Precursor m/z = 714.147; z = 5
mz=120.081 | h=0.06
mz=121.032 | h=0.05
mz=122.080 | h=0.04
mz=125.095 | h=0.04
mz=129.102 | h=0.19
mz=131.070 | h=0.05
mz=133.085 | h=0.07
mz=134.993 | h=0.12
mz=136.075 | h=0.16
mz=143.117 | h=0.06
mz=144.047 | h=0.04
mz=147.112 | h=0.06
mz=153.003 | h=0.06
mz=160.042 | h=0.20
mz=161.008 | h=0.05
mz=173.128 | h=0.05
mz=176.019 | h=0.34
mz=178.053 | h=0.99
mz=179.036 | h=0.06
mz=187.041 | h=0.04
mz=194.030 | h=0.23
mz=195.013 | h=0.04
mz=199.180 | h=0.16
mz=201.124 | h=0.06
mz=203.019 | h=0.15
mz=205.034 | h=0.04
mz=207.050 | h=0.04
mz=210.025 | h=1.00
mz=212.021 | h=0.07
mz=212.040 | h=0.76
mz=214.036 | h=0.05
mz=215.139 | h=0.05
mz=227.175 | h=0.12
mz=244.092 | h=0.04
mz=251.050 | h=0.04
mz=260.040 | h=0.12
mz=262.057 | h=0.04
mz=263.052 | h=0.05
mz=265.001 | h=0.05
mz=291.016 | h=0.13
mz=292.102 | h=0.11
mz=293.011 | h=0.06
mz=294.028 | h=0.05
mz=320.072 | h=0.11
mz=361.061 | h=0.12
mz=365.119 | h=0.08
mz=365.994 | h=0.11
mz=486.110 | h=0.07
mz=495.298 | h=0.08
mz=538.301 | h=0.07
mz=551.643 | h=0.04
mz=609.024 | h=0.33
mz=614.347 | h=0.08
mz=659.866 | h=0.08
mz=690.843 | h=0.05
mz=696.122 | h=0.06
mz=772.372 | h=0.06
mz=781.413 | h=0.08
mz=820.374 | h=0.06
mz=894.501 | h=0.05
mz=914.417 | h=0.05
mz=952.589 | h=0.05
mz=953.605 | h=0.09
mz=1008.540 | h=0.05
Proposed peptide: NQKQPEEEAENTKTPWLYDQEGGVEKPFFK (tentative, 60%)
Measured neutral mass: 3565.699 Da
Assigned peaks:
120.081	Imm-F
129.102	y1-18
136.075	Imm-Y
147.112	y1
538.301	y4
690.843	y12^2
772.372	y13^2
894.501	y7
1008.540	y9

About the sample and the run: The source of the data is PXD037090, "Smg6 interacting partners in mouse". The biological material was derived from Mus musculus. Experimental condition: material: testis lysate; treatment: immunoprecipitation with anti-SMG6. Enzyme: trypsin. Measured on LTQ Orbitrap Elite (HCD).